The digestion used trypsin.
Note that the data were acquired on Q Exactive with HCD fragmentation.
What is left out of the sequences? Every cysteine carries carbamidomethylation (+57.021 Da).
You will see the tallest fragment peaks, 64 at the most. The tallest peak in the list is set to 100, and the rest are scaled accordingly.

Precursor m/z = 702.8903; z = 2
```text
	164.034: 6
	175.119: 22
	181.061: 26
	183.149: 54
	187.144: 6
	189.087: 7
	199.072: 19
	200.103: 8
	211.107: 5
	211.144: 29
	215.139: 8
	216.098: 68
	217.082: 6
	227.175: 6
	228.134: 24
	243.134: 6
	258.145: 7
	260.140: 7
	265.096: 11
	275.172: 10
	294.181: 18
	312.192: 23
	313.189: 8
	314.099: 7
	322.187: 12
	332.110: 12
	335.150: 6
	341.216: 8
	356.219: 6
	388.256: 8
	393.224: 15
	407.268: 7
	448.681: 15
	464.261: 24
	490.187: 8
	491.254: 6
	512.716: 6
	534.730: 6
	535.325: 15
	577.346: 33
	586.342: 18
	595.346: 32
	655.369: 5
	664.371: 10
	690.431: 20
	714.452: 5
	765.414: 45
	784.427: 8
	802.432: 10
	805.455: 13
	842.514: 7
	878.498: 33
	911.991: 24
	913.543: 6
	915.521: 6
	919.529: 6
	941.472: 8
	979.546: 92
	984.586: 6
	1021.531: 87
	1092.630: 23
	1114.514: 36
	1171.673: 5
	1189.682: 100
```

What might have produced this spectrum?
SQPLTITEFLQK, probability 99%

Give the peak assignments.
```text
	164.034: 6 n/a
	175.119: 22 n/a
	181.061: 26 n/a
	183.149: 54 internal PL-28
	187.144: 6 internal LT-28
	189.087: 7 n/a
	199.072: 19 b2-17
	200.103: 8 n/a
	211.107: 5 n/a
	211.144: 29 internal PL
	215.139: 8 internal LT
	216.098: 68 b2
	217.082: 6 n/a
	227.175: 6 n/a
	228.134: 24 n/a
	243.134: 6 n/a
	258.145: 7 y2-17
	260.140: 7 n/a
	265.096: 11 n/a
	275.172: 10 y2
	294.181: 18 internal PLT-18
	312.192: 23 internal PLT
	313.189: 8 n/a
	314.099: 7 n/a
	322.187: 12 n/a
	332.110: 12 n/a
	335.150: 6 n/a
	341.216: 8 n/a
	356.219: 6 n/a
	388.256: 8 y3
	393.224: 15 n/a
	407.268: 7 n/a
	448.681: 15 n/a
	464.261: 24 n/a
	490.187: 8 n/a
	491.254: 6 internal ITEF
	512.716: 6 n/a
	534.730: 6 n/a
	535.325: 15 y4
	577.346: 33 n/a
	586.342: 18 y10-18^2
	595.346: 32 y10^2
	655.369: 5 internal PLTITE
	664.371: 10 y5
	690.431: 20 n/a
	714.452: 5 n/a
	765.414: 45 y6
	784.427: 8 n/a
	802.432: 10 n/a
	805.455: 13 n/a
	842.514: 7 n/a
	878.498: 33 y7
	911.991: 24 n/a
	913.543: 6 n/a
	915.521: 6 n/a
	919.529: 6 n/a
	941.472: 8 n/a
	979.546: 92 y8
	984.586: 6 n/a
	1021.531: 87 n/a
	1092.630: 23 y9
	1114.514: 36 n/a
	1171.673: 5 y10-18
	1189.682: 100 y10
```
Further peaks fit a co-eluting peptide: TWGGRPENVQAAQEALLIR/3 at m/z 703.71, with y1 175.119, y6 714.452, y7 842.514, y8 913.543, y9 984.586